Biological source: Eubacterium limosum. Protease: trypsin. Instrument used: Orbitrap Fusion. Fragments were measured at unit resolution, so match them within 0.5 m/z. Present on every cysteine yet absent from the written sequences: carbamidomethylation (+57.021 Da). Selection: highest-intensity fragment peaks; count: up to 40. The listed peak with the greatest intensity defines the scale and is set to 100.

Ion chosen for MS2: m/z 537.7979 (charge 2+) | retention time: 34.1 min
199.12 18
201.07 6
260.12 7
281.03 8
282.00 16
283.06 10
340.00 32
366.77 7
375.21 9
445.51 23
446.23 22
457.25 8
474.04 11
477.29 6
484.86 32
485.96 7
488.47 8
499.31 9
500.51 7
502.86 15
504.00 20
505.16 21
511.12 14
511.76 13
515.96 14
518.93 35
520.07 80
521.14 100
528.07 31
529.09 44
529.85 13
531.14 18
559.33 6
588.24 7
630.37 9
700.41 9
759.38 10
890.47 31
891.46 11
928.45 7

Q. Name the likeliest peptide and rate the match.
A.
1. AIMEAAIEVK (99%)

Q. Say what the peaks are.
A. parent-H2O++ = 529.09; y8 = 890.47; y8++ = 446.23; y8 isotope = 891.46; y7 = 759.38; y3 = 375.21; b7 = 700.41; y6 = 630.37; y4 = 488.47; b9 = 928.45

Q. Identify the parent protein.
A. Pyruvate, phosphate dikinase (ppdK, A0ABT5UJH0), residues 682 to 691 (not unique: other genes encoding it, 1).

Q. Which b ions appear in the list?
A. b7 and b9.